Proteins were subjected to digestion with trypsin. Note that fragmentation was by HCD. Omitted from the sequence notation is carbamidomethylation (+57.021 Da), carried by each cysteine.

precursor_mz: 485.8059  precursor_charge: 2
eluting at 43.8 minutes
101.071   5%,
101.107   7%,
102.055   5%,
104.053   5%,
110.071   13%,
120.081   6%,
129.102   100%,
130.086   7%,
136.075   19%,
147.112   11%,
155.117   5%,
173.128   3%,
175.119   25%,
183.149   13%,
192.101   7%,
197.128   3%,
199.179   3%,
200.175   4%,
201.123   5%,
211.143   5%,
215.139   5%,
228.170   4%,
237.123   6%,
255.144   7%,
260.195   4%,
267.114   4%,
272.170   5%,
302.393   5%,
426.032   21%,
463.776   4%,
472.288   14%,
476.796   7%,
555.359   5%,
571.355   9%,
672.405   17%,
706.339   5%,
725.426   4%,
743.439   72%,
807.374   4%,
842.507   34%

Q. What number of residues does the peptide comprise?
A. 8 residues long.

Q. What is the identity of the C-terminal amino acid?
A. Residue: lysine (K).

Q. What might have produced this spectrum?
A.
* KVTPERLK: 99%

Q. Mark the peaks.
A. a1 101.107, immonium E 102.055, y1-H2O 129.102, y1-NH3 130.086, y1 147.112, a2 200.175, b2-NH3 211.143, b2 228.170, y2 260.195, precursor-H2O²⁺ 476.796, y6-H2O 725.426, y6 743.439, y7 842.507

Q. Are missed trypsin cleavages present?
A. 2 missed, following K1 and R6.

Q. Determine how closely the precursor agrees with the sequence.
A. The mass error is +0.1 ppm, as the calculated m/z is 485.8058.